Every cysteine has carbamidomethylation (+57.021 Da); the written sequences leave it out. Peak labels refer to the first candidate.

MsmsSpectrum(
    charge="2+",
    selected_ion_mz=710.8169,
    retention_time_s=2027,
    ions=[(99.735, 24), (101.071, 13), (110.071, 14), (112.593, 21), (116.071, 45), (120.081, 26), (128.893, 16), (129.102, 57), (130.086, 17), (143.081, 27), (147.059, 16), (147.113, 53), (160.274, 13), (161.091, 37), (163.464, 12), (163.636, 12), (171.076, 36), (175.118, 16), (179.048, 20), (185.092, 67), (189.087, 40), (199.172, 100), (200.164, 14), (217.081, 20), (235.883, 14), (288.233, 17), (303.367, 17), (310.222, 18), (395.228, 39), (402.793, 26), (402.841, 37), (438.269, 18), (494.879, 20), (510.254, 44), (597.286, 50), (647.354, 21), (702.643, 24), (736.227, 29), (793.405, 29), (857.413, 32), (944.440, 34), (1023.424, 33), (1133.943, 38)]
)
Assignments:
147.113: y1 +K
395.228: y3 +TF
510.254: y4 +D
597.286: y5 +S
857.413: y7 +M[+15.9949]L
944.440: y8 +S
189.087: b2 +ST
129.102: y1-H2O
130.086: y1-NH3
793.405: y7-CH4SO
171.076: b2-H2O
161.091: a2
120.081: imm. F
Peptide matches:
- STSNSSM[+15.9949]LSDTFK 0.99
Mods: oxidation on M7
Monoisotopic mass: 1419.6188 Da
Backbone bonds with an ion: 7 of 12
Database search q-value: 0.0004
Species: Schistosoma mansoni
Measured neutral mass: 1419.619 Da

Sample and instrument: The sample derives from Schistosoma mansoni. Sample conditions: material: esophageal fragment of adult worm; time: adult, 45 days after mouse infection. Cleaved with trypsin. Measured on Q Exactive HF.